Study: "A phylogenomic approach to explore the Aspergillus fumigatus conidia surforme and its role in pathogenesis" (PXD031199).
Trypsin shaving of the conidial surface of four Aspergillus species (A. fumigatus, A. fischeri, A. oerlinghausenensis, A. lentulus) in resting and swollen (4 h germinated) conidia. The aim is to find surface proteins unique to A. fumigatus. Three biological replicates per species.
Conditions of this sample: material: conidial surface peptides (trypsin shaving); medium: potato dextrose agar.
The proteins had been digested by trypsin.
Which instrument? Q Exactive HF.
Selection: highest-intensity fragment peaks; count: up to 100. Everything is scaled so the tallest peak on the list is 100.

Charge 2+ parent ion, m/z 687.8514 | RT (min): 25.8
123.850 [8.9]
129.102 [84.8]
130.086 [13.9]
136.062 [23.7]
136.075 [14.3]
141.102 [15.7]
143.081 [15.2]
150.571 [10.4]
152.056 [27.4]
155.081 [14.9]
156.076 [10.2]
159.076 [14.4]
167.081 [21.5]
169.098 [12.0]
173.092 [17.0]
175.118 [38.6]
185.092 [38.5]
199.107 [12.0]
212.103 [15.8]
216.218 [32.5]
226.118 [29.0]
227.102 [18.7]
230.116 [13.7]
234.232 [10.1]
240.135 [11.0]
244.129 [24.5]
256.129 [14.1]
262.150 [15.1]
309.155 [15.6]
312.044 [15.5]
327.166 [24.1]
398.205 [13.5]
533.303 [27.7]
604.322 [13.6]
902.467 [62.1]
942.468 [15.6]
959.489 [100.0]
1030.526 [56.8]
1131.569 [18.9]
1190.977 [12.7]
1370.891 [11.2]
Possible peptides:
#1 AATTAGPSNAGTLSR [99%]
Modifications: none; Error: -1.2 ppm; Bond coverage: 8 of 14; Neutral mass: 1373.688 Da; Order taken from the database: P7-A10, G11-L13
Fragment annotation: 143.081 b2 | 155.081 internal-GP | 159.076 internal-GT | 167.081 internal-PS-H2O | 173.092 internal-AT | 175.118 y1 | 185.092 internal-PS | 226.118 b3-H2O | 244.129 b3 | 262.150 y2 | 327.166 b4-H2O | 398.205 b5-H2O | 533.303 y5 | 902.467 y9 | 942.468 y10-NH3 | 959.489 y10 | 1030.526 y11 | 1131.569 y12